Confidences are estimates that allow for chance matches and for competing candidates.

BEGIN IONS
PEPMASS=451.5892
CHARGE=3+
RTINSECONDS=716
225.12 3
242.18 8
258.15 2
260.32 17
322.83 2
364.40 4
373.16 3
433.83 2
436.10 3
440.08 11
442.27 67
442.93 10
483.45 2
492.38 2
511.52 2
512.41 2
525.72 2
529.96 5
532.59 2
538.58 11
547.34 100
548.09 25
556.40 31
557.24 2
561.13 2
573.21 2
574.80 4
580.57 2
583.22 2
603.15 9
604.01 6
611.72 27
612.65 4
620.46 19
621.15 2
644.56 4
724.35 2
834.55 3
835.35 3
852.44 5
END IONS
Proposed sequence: IQQLTEKHDIK (high, 99%)
PTMs: none
Formula: C59H101N17O19
Error: -0.1 ppm
Explained intensity: 49%
Observed mass: 1351.746 Da
Residues whose order the peaks leave open: Q3-D9, I10-K11
Peaks accounted for: 225.12 = b2-17 | 260.32 = y2 | 547.34 = b9^2+ | 556.40 = y9^2+ | 611.72 = y10-18^2+ or y10-17^2+ | 620.46 = y10^2+ | 852.44 = y7-18

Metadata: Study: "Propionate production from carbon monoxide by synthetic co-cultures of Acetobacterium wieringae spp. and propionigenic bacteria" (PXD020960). The study's record names Acetobacterium wieringae and Anaerotignum neopropionicum DSM 3847. The sample: strain: Acetobacterium wieringae strain JM + Anaerotignum neopropionicum DSM 3847; material: cell pellet; treatment: carbon monoxide with 20 mM acetate; medium: basal medium with 1 mM formate, 0.1 g/L yeast extract, 20 mM acetate, CO/N2/CO2 (50:30:20) headspace; time: day 4; extract: SDS lysate, in-gel trypsin digest; fraction: gel slice 1. The proteins underwent trypsin digestion. The spectra come from LTQ Orbitrap, and fragmentation was by CID. The fragment scans are low resolution (about ±0.5 m/z).